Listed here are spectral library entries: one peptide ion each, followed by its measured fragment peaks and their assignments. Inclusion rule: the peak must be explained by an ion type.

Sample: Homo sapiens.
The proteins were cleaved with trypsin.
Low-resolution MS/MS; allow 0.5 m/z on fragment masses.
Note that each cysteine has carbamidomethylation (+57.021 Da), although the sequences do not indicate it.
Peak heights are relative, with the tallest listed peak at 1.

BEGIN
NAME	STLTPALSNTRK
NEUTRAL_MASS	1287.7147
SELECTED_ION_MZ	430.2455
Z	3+
#1 (129.08,1.00) [y1-H2O]
#2 (147.04,0.10) [y1]
#3 (171.04,0.07) [b2-H2O]
#4 (303.21,0.21) [y2]
#5 (359.97,0.13) [y6(2+)]
#6 (377.19,0.07) [b8-H2O(2+)]
#7 (385.18,0.55) [b4-H2O]
#8 (404.26,0.08) [y3]
#9 (424.45,0.49) [prec-H2O(3+)]
#10 (443.19,0.98) [b9(2+)]
#11 (493.66,0.16) [b10(2+)]
#12 (571.72,0.07) [b11(2+)]
#13 (885.40,0.53) [b9]
END
Estimated confidence: 0.99

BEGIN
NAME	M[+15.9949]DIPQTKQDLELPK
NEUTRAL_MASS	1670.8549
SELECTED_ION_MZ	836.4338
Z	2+
#1 (147.09,0.13) [y1]
#2 (226.09,0.30) [y2-H2O]
#3 (244.14,1.00) [y2]
#4 (263.05,0.47) [b2]
#5 (348.12,0.13) [a3]
#6 (357.17,0.19) [y3]
#7 (376.12,0.59) [b3]
#8 (377.08,0.11) [b3 M+1]
#9 (455.13,0.08) [b4-H2O]
#10 (486.20,0.07) [y4]
#11 (599.26,0.11) [y5]
#12 (639.88,0.07) [y11-H2O(2+)]
#13 (648.84,0.55) [y11(2+)]
#14 (705.27,0.16) [y12(2+)]
#15 (714.42,0.08) [y6]
#16 (828.37,0.20) [prec-NH3(2+)]
#17 (940.43,0.18) [b8-H2O]
#18 (941.32,0.09) [b8-H2O M+1]
#19 (970.46,0.07) [y8]
#20 (1071.46,0.09) [y9]
#21 (1072.46,0.07) [y9 M+1]
#22 (1073.40,0.07) [b9]
#23 (1199.54,0.05) [y10]
#24 (1296.62,0.56) [y11]
#25 (1297.58,0.35) [y11 M+1]
#26 (1315.49,0.06) [b11]
END
Estimated confidence: 0.99